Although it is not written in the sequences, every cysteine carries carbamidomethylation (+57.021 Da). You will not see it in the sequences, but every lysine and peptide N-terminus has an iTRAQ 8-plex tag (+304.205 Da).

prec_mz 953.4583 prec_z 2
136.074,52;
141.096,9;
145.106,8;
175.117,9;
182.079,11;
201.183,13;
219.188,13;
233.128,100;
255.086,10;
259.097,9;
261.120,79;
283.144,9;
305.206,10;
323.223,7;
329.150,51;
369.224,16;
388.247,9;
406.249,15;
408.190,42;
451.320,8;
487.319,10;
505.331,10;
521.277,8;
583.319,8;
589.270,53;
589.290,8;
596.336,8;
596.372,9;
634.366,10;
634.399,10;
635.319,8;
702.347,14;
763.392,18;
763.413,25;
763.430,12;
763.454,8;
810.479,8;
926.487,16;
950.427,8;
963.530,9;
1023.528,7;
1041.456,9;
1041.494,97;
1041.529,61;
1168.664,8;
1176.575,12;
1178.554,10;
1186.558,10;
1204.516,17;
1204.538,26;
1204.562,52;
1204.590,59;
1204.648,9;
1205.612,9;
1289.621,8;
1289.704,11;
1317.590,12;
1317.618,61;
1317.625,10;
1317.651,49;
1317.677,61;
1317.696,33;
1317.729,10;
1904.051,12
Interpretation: TVEEYDYLPYFY (confident, 99%)
Elemental formula: C86[13C]7H124N15[15N]O27; Explained intensity: 38%; Cleavages seen: 9 of 11; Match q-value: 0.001; Source protein: monodehydroascorbate reductase (NADH) (Ahy_A02g005596, A0A445E7N6); Termini: one end was not made by the enzyme; Order not fixed by the main ion series: T1-V2, P9-Y10
Annotated peaks:
136.074,52 = immonium Y;
141.096,9 = n/a;
145.106,8 = n/a;
175.117,9 = n/a;
182.079,11 = y_1;
201.183,13 = n/a;
219.188,13 = n/a;
233.128,100 = n/a;
255.086,10 = n/a;
259.097,9 = n/a;
261.120,79 = n/a;
283.144,9 = n/a;
305.206,10 = n/a;
323.223,7 = n/a;
329.150,51 = y_2;
369.224,16 = n/a;
388.247,9 = n/a;
406.249,15 = n/a;
408.190,42 = internal PYF;
451.320,8 = n/a;
487.319,10 = b_2-H2O;
505.331,10 = b_2;
521.277,8 = internal LPYF;
583.319,8 = n/a;
589.270,53 = y_4;
589.290,8 = n/a;
596.336,8 = n/a;
596.372,9 = n/a;
634.366,10 = b_3;
634.399,10 = n/a;
635.319,8 = n/a;
702.347,14 = y_5;
763.392,18 = n/a;
763.413,25 = b_4;
763.430,12 = n/a;
763.454,8 = n/a;
810.479,8 = n/a;
926.487,16 = b_5;
950.427,8 = n/a;
963.530,9 = n/a;
1023.528,7 = n/a;
1041.456,9 = n/a;
1041.494,97 = b_6;
1041.529,61 = n/a;
1168.664,8 = n/a;
1176.575,12 = a_7;
1178.554,10 = n/a;
1186.558,10 = b_7-H2O;
1204.516,17 = n/a;
1204.538,26 = n/a;
1204.562,52 = b_7;
1204.590,59 = n/a;
1204.648,9 = n/a;
1205.612,9 = n/a;
1289.621,8 = n/a;
1289.704,11 = n/a;
1317.590,12 = n/a;
1317.618,61 = n/a;
1317.625,10 = n/a;
1317.651,49 = b_8;
1317.677,61 = n/a;
1317.696,33 = n/a;
1317.729,10 = n/a;
1904.051,12 = n/a

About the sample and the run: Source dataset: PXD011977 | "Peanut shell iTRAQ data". The sample derives from Arachis hypogaea. Sample conditions: run type: fraction series; material: shell; extract: high-pH reversed-phase peptide fraction; itraq channels: mixed treatment conditions. The digest was prepared with trypsin. These spectra were measured on TripleTOF 5600.